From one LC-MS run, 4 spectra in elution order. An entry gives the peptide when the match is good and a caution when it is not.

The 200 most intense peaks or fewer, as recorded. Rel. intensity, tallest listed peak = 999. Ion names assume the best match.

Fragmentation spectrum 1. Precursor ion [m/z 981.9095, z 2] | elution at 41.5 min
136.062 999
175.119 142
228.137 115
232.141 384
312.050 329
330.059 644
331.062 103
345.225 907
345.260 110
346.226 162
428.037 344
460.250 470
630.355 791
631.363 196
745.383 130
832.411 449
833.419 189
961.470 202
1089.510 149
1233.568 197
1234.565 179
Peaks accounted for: [(345.23, "y3"), (630.36, "y6"), (460.25, "y4"), (832.41, "y8"), (232.14, "y2"), (961.47, "y9"), (1233.57, "y12"), (631.36, "y6+i"), (833.42, "y8+i"), (1234.57, "y12+i"), (346.23, "y3+i"), (1089.51, "y10"), (175.12, "y1"), (745.38, "y7"), (228.14, "b2")]
Plausible peptides:
#1 LNSM[Oxidation]S[Phospho]TGSQESDGIDLGR | 50%
#2 LNSM[Oxidation]ST[Phospho]GSQESDGIDLGR | 25%
#3 LNS[Phospho]M[Oxidation]STGSQESDGIDLGR | 20%

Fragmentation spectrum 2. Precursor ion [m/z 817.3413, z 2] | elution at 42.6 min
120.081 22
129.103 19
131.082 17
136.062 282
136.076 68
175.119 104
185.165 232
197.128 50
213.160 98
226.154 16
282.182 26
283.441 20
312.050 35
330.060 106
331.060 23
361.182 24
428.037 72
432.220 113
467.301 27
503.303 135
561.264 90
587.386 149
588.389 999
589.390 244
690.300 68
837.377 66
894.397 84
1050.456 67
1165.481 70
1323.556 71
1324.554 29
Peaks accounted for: [(185.17, "a2"), (432.22, "y4"), (175.12, "y1"), (213.16, "b2"), (561.26, "y5"), (894.40, "y8"), (1323.56, "y13-H3PO4"), (1165.48, "y11-H3PO4"), (690.30, "y6"), (1050.46, "y10-H3PO4"), (837.38, "y7"), (1324.55, "y13-H3PO4+i"), (282.18, "b3-H2O"), (361.18, "y3"), (120.08, "immonium F")]
Plausible peptides:
#1 LVSADS[Phospho]SGFEEAADR | 70%
#2 LVSADSS[Phospho]GFEEAADR | 25%

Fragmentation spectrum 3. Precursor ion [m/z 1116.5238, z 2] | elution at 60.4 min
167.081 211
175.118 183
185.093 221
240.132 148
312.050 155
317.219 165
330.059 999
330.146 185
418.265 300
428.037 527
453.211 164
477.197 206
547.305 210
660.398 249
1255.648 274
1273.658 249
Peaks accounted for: [(418.27, "y4"), (660.40, "y6"), (1273.66, "y12-H3PO4"), (547.31, "y5"), (477.20, "PSYE internal"), (317.22, "y3"), (240.13, "b3")]
Plausible peptides:
#1 AAPSYEELSS[Phospho]SQELLETGIK | 30%
#2 AAPSYEELSSS[Phospho]QELLETGIK | 30%
#3 AAPSYEELS[Phospho]SSQELLETGIK | 25%

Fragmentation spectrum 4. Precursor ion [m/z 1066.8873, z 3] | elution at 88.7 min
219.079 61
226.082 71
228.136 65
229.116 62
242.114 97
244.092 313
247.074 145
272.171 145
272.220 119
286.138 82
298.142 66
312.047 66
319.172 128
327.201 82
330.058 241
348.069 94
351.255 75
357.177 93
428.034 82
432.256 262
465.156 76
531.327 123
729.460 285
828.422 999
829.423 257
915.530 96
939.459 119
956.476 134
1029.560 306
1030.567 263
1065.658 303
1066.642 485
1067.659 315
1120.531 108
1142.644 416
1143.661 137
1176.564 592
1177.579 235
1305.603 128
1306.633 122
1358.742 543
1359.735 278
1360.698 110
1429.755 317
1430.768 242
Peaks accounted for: [(1358.74, "y13"), (1142.64, "y11"), (1429.76, "y14"), (1029.56, "y10"), (729.46, "y7"), (1359.74, "y13+i"), (1030.57, "y10+i"), (432.26, "y4"), (1430.77, "y14+i"), (319.17, "y3"), (531.33, "y5"), (915.53, "y9"), (357.18, "NEL internal"), (286.14, "ADV internal"), (327.20, "b5(2+)")]
Plausible peptides:
#1 LHVRFGSVRDM[Oxidation]VNELASEINADVVVIGSR | 90%
Molecular formula: C137H228N42O44S; Bond coverage: 10 of 28

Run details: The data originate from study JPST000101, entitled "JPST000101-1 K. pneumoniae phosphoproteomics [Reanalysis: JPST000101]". This sample is of Klebsiella pneumoniae origin. The sample: extract: phosphopeptide enrichment. Proteolytic enzyme: trypsin. Spectra were acquired on TripleTOF 5600.